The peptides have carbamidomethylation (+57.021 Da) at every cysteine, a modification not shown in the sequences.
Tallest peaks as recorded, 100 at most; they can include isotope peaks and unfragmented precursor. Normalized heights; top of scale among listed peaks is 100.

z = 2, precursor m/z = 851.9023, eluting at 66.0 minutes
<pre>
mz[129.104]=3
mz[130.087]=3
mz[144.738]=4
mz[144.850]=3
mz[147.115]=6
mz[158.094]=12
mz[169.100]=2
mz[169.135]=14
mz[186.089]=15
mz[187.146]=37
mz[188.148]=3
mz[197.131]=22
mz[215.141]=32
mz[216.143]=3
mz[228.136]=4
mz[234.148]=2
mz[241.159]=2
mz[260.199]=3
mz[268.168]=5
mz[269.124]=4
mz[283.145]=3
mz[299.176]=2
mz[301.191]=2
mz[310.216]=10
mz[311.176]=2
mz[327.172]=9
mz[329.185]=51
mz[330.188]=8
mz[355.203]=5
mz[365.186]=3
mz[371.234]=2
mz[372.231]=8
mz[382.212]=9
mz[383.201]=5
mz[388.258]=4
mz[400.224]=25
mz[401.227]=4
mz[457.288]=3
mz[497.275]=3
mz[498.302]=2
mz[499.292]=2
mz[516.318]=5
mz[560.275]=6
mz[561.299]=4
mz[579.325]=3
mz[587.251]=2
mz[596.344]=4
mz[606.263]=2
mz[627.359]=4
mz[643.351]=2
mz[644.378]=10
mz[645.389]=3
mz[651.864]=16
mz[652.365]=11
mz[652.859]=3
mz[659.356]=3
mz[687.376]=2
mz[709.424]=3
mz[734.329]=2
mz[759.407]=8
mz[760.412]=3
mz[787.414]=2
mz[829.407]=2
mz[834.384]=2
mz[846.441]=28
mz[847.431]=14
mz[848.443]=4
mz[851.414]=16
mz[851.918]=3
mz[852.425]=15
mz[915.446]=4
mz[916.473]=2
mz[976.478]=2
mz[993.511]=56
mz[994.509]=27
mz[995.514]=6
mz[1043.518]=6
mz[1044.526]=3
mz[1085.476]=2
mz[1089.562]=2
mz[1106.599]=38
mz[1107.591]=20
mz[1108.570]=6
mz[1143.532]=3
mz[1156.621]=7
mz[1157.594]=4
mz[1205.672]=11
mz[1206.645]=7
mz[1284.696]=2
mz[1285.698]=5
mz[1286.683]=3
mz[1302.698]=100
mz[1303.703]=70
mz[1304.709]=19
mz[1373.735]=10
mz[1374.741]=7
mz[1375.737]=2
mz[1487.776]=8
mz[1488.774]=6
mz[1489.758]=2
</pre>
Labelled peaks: y1 +K 147.12, y2 +S 234.15, y5 +PND 560.28, y9 1085.48, b9 1143.53, y1-H2O 129.10, y1-NH3 130.09, a2 215.14, a2 isotope 216.14
Top candidate: EIDLFHCIDPNDSK
Probability correct: 30%
Other contenders: something unlisted (70%)
Precursor neutral mass: 1701.790 Da

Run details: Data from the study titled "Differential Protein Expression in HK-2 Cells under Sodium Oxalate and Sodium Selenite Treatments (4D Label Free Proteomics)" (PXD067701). Derived from Homo sapiens. Peptides were generated by digestion with trypsin. Spectra from Q Exactive, fragmentation method HCD.